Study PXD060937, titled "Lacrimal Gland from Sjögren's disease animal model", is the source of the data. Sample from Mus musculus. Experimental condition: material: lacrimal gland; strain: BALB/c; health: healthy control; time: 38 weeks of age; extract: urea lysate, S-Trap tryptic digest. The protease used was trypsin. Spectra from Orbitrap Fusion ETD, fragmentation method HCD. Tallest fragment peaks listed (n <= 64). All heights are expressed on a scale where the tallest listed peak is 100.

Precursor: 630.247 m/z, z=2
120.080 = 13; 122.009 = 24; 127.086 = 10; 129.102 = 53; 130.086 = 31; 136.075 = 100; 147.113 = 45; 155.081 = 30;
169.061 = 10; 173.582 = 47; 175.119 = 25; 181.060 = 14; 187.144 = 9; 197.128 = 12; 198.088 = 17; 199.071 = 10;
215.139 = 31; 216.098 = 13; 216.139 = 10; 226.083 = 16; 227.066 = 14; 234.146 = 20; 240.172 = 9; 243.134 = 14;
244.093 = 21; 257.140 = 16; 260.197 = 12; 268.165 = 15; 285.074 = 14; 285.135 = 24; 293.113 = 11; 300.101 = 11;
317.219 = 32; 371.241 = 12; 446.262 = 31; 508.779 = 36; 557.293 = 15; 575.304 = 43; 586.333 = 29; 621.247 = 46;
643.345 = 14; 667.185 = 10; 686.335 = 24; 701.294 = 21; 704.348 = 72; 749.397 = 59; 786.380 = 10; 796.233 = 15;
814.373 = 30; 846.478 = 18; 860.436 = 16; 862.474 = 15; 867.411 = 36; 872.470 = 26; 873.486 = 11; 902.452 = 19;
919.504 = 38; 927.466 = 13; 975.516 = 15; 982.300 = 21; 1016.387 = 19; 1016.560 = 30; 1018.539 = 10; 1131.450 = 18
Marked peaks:
- 147.113: y1
- 260.197: y2
- 317.219: y3
- 446.262: y4
- 575.304: y5
- 704.348: y6
- 867.411: y7
- 244.093: b2
- 129.102: y1-H2O
- 130.086: y1-NH3
- 557.293: y5-H2O
- 686.335: y6-H2O
- 226.083: b2-H2O
- 227.066: b2-NH3
- 667.185: b5-H2O
- 796.233: b6-H2O
- 982.300: b8-H2O
- 216.098: a2
- 621.247: parent-H2O++
- 293.113: internal YE
- 136.075: imm Y
Call: QDC(mmts)YEEEGLK (0.99)
Calculated monoisotopic mass: 1258.4846 Da
Share of listed intensity explained: 44%
Bonds covered: 8 of 9
Source protein: Secretoglobin family 2B member 2 (Scgb2b2, Q6UGQ3)
Position in protein: 63-72
Taxon: Mus musculus
Residues the ladder does not order: Q1-D2